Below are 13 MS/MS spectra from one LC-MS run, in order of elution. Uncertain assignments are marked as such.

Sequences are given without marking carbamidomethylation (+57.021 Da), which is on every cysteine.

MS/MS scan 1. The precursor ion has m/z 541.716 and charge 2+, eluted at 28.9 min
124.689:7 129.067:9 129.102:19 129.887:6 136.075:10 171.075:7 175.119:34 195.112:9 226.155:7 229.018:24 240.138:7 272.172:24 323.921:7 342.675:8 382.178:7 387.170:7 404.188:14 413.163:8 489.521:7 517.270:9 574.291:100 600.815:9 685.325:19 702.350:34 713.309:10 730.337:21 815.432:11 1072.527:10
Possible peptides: unidentified

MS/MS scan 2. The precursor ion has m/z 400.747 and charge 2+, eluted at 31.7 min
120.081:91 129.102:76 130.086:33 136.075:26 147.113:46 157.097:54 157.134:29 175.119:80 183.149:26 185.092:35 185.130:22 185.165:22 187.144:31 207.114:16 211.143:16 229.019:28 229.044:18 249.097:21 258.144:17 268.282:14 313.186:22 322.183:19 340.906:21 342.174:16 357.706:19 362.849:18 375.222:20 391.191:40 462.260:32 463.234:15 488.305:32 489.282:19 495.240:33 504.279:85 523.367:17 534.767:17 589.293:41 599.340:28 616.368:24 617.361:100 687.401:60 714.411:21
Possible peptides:
#1 LAQLVEK (0.85)
Bond coverage: 5 of 6
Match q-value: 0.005
Interpreted peaks:
m/z 129.102: y1-H2O
m/z 130.086: y1-NH3
m/z 147.113: y1
m/z 157.134: a2
m/z 185.130: b2
m/z 258.144: y2-H2O
m/z 313.186: b3
m/z 375.222: y3
m/z 488.305: y4
m/z 599.340: y5-NH3
m/z 616.368: y5
m/z 687.401: y6

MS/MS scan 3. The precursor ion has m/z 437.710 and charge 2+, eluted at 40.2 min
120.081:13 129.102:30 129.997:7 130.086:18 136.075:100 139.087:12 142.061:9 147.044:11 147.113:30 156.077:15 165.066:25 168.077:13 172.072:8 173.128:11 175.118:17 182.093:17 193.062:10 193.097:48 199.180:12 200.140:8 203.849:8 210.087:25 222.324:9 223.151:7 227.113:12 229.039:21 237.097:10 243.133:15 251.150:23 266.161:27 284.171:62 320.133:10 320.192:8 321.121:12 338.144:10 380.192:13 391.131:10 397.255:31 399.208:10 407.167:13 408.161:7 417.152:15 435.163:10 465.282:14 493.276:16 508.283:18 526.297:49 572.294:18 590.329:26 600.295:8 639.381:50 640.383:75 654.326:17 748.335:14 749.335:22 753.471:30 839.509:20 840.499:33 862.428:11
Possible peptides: unidentified

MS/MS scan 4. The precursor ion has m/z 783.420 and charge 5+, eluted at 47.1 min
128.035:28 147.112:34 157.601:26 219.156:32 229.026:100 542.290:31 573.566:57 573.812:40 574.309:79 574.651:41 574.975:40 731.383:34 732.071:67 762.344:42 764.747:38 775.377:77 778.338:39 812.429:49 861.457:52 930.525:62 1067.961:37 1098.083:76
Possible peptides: no reliable match

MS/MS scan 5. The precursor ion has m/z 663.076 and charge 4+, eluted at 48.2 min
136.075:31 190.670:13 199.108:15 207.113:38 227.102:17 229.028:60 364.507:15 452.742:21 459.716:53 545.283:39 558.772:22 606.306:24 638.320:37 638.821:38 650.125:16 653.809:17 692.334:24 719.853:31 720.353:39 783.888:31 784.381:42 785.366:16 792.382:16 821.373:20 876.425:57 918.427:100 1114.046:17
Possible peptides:
#1 THVHIGEGPSTISNSTIPENATSSGR (0.60)
Interpreted peaks:
m/z 459.716: y9++
m/z 558.772: b11++
m/z 606.306: b12-H2O++
m/z 692.334: y7
m/z 821.373: y8
m/z 918.427: y9

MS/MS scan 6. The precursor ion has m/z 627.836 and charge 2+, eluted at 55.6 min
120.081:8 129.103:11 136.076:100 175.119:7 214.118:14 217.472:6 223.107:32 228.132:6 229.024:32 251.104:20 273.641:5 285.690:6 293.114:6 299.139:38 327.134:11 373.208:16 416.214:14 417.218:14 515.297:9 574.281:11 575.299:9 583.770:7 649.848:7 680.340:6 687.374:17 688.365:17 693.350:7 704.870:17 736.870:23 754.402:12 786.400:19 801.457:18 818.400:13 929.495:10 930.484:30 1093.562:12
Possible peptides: no confident match

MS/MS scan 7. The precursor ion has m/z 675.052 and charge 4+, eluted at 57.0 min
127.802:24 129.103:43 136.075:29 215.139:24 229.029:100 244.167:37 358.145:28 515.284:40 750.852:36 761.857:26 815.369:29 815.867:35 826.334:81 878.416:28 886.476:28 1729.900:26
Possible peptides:
#1 TAHNSEADLEESFNEHELEPSSPK (0.60)
Interpreted peaks:
m/z 129.103: y1-H2O
m/z 244.167: y2
m/z 515.284: y5
m/z 750.852: y13++
m/z 815.369: y14++
m/z 815.867: y14++ 13C
m/z 826.334: b8

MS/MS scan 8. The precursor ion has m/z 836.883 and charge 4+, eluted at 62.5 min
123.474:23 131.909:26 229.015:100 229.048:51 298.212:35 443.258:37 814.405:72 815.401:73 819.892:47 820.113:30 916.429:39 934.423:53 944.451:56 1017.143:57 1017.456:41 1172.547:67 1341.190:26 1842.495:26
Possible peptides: not identified

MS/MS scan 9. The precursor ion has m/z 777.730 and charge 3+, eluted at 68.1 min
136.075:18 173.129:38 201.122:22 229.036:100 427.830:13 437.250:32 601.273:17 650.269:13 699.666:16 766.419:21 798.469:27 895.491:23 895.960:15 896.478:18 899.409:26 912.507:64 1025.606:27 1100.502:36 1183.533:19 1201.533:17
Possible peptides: none found

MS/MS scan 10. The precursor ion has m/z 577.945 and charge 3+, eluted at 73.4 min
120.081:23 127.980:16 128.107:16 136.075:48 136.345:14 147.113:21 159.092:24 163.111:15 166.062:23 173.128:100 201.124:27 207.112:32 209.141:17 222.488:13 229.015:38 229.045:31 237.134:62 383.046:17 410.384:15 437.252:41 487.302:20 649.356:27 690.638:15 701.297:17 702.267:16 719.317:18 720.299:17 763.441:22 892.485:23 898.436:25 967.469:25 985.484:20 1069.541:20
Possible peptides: unidentified

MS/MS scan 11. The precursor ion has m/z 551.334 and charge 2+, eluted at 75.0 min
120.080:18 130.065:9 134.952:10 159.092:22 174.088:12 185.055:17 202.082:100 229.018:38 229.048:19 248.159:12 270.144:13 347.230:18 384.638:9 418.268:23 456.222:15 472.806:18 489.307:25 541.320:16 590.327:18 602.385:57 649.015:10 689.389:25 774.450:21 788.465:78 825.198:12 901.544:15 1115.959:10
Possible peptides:
#1 LSIVVSLGTGR (0.90)
Bond coverage: 4 of 10
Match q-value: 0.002
Taxon: Homo sapiens
Interpreted peaks:
m/z 590.327: y6
m/z 689.389: y7
m/z 788.465: y8
m/z 901.544: y9

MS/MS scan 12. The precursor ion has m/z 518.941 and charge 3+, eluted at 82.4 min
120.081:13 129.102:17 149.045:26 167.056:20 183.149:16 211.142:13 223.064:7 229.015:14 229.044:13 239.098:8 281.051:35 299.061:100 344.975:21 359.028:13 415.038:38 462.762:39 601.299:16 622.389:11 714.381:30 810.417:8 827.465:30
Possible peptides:
#1 KKEDNVLVESHEK (0.55)
Interpreted peaks:
m/z 129.102: b2++
m/z 714.381: b6
m/z 827.465: b7

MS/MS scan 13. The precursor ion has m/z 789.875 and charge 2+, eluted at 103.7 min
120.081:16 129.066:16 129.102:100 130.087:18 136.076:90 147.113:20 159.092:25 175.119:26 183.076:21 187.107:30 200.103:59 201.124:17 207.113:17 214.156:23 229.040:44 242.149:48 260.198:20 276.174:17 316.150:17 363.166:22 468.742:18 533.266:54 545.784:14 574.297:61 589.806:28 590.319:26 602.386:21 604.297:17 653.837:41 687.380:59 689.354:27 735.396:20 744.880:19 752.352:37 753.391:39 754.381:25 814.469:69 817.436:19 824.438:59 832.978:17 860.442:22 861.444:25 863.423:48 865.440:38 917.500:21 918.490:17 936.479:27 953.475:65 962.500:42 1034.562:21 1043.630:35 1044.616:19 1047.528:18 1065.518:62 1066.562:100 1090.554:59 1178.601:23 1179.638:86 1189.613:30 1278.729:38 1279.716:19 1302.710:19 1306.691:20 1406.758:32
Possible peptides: no confident match
Part of the spectrum fits: KVHEEEIAELQAQIQYAQISVEM[Oxidation]DVTKPDLSAALK (5+), giving y1 147.113, y2 260.198, y6 602.386, b6 752.352, y8 814.469, b7 865.440, b8 936.479, b9 1065.518, b10 1178.601

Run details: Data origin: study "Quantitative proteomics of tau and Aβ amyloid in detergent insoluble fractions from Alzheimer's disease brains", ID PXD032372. Organism(s): Homo sapiens. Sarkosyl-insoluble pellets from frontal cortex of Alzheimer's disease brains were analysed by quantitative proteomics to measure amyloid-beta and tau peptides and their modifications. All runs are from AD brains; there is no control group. Protein digestion was performed with trypsin. The peptide ions were fragmented by HCD; the mass spectrometer was Orbitrap Eclipse.